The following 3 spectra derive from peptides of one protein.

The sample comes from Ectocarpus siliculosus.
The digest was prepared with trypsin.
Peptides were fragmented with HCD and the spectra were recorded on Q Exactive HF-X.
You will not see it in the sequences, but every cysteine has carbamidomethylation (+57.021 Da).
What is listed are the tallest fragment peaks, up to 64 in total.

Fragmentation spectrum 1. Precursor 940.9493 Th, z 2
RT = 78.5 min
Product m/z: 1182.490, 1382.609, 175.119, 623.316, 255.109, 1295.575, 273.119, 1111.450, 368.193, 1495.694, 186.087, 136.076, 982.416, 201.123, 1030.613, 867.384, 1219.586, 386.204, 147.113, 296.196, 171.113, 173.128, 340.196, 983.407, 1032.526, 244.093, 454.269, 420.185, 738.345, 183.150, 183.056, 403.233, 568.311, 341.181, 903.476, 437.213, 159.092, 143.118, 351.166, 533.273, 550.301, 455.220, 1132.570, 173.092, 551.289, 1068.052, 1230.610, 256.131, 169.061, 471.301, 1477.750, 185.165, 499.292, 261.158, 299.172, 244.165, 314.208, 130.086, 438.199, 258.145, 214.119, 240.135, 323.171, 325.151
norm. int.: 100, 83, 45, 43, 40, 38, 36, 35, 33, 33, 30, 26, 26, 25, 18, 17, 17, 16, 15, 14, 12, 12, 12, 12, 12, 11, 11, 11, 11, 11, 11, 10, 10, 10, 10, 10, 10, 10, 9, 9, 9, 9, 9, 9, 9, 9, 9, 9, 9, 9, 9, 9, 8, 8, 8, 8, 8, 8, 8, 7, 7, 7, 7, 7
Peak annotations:
m/z 136.08: immonium Y
m/z 169.06: b2-NH3
m/z 173.13: int. SL-CO
m/z 175.12: y1
m/z 186.09: b2
m/z 201.12: int. SL
m/z 255.11: b3-H2O
m/z 273.12: b3
m/z 296.20: int. SLL-H2O
m/z 314.21: int. SLL
m/z 368.19: b4-H2O
m/z 386.20: b4
m/z 403.23: y3
m/z 499.29: b5
m/z 568.31: b6-H2O
m/z 623.32: y5
m/z 738.35: y6
m/z 867.38: y7
m/z 982.42: y8
m/z 1111.45: y9
m/z 1182.49: y10
m/z 1295.58: y11
m/z 1382.61: y12
m/z 1495.69: y13
Sequence: GQSLLSIAEDEDGYLDR
P(correct): 0.99

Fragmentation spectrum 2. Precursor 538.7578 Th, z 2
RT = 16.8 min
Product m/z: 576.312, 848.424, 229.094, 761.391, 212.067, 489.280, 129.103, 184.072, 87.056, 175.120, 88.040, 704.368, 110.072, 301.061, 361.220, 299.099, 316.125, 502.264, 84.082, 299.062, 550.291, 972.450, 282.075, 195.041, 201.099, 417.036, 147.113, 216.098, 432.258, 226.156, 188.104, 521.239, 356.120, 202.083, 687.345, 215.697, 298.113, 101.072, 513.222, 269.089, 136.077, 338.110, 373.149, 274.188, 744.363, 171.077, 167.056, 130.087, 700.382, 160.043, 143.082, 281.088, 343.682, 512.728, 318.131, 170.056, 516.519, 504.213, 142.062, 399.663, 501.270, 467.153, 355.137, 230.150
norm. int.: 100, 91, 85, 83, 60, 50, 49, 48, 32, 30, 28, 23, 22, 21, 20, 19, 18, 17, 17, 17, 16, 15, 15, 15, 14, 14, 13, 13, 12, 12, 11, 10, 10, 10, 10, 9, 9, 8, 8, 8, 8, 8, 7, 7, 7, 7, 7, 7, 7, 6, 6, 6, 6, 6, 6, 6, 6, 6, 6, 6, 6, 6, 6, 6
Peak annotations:
m/z 87.06: a1
m/z 101.07: immonium Q
m/z 175.12: y1
m/z 184.07: int. NS-H2O
m/z 188.10: int. QS-CO
m/z 201.10: a2
m/z 202.08: int. NS
m/z 212.07: b2-NH3
m/z 216.10: int. QS
m/z 229.09: b2
m/z 274.19: y2
m/z 298.11: b3-H2O
m/z 299.10: b3-NH3
m/z 316.13: b3
m/z 343.68: y7-H2O++
m/z 355.14: b4-H2O
m/z 356.12: b4-NH3
m/z 361.22: y3
m/z 373.15: b4
m/z 432.26: y4
m/z 489.28: y5
m/z 576.31: y6
m/z 687.35: y7-NH3
m/z 704.37: y7
m/z 744.36: y8-NH3
m/z 761.39: y8
m/z 848.42: y9
Sequence: NNSGQSGASVR
P(correct): 0.99

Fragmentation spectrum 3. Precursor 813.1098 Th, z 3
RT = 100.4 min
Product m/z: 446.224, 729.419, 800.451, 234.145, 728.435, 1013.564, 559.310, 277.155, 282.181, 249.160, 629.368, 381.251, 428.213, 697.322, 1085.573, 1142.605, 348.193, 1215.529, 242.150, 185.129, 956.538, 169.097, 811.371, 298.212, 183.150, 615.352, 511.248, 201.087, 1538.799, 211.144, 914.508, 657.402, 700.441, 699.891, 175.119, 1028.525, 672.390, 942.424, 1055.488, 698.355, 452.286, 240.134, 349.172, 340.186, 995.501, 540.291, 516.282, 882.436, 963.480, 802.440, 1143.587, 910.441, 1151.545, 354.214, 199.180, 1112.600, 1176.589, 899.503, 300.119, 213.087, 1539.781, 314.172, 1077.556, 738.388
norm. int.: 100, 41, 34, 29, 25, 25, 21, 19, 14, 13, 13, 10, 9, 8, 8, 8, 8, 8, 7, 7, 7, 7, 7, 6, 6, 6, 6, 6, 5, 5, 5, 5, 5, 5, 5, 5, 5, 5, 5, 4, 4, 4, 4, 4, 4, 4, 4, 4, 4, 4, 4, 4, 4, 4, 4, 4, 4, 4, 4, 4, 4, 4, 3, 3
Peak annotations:
m/z 169.10: int. AP
m/z 183.15: int. PL-CO
m/z 185.13: int. LA
m/z 211.14: int. PL
m/z 213.09: int. PD
m/z 234.15: y2
m/z 240.13: int. APA
m/z 242.15: int. AGI
m/z 249.16: a2
m/z 277.16: b2
m/z 282.18: int. LAP
m/z 300.12: int. PDS
m/z 340.19: int. PLE
m/z 348.19: b3
m/z 349.17: y3
m/z 381.25: int. PALV
m/z 428.21: y4-H2O
m/z 446.22: y4
m/z 516.28: b5
m/z 559.31: y5
m/z 629.37: b6
m/z 672.39: y6
m/z 700.44: a7
m/z 728.44: b7
m/z 729.42: y7
m/z 800.45: y8
m/z 914.51: b8
m/z 956.54: y10
m/z 1013.56: y11
m/z 1085.57: b11
m/z 1142.61: y12
m/z 1538.80: b16
Sequence: YLAPALVWGGGPLEGGVAGIIPDSK
P(correct): 0.99

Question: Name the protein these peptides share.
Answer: Cellulose synthase (UDP-forming), family GT2 (Esi_0004_0105, D8LMC3).